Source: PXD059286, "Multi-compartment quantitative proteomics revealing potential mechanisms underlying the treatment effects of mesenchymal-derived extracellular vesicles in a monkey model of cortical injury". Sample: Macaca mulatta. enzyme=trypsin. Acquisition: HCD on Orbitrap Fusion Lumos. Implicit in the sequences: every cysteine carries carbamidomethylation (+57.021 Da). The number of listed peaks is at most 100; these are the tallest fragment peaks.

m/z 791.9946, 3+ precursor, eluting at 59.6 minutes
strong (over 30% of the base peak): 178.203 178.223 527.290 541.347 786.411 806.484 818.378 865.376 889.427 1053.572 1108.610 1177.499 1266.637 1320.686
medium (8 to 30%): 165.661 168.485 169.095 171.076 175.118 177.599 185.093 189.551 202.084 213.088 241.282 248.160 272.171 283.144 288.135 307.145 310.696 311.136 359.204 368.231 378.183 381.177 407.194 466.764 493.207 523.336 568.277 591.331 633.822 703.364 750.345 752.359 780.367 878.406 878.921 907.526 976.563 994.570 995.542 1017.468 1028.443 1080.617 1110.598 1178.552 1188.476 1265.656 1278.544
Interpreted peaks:
307.145	y2
378.183	y3
493.207	y4
750.345	y7
865.376	y8
1028.443	y9
311.136	b2
568.277	b4
1188.476	b9
283.144	a2
First choice: FYEKEMECAGTYDGSIDACK [90%]
Modified residues: only the fixed ones | Chemical formula: C100H148N24O37S3 | Calculated mass: 2372.9599 Da | Bonds covered: 9 of 19 | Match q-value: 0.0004